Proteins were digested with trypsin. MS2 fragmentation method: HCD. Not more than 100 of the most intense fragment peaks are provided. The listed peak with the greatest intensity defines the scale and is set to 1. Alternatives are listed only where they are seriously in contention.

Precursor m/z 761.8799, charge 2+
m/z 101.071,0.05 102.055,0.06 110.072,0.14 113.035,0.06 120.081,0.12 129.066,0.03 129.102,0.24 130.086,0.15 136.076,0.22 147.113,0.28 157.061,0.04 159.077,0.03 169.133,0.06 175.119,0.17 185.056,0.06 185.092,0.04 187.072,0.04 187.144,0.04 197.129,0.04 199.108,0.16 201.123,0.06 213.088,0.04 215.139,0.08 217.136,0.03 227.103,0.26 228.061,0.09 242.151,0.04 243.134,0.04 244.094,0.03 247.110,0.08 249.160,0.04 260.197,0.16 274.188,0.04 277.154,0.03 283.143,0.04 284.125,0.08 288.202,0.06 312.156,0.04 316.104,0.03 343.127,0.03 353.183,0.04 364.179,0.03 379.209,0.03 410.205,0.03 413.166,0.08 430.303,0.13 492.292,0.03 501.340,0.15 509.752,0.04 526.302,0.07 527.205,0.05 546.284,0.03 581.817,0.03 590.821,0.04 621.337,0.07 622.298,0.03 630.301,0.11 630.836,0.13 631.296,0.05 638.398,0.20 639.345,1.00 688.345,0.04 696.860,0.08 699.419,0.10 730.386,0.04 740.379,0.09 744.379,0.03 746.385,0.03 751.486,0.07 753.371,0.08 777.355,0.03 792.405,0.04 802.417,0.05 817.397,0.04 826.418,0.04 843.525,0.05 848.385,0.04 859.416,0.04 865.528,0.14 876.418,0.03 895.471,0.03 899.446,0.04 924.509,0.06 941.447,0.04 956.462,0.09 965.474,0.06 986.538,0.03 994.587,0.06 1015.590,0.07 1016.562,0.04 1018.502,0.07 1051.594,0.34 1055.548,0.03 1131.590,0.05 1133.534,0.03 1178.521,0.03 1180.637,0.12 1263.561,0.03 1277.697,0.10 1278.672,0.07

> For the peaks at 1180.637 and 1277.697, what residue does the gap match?
Between the peaks lies a gap of 97.060, matching proline (P), for which the residue mass is 97.053.

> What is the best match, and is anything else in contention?
* (+43.01)-SDPEGENIHAGLLK (prob. 99%)

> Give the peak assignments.
int. AG-CO 101.071; imm. E 102.055; imm. H 110.072; int. AG 129.066; y1-H2O 129.102; y1-NH3 130.086; y1 147.113; int. EG-CO 159.077; int. DP-CO 185.092; int. EG 187.072; int. PE-CO 199.108; int. DP 213.088; int. PE 227.103; b2-H2O 228.061; int. AGL 242.151; int. EN 244.094; y2 260.197; int. PEG 284.125; b3 343.127; int. IHAG 379.209; int. PEGE 413.166; y4 430.303; y5 501.340; y10^2+ 526.302; y11-H2O^2+ 581.817; y11^2+ 590.821; y12-NH3^2+ 630.836; y6 638.398; y12^2+ 639.345; y13-NH3^2+ 688.345; y13^2+ 696.860; y7 751.486; precursor-NH3^2+ 753.371; y8 865.528; y10 1051.594; y11 1180.637; b12 1263.561; y12 1277.697

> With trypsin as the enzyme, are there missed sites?
Missed cleavages: none.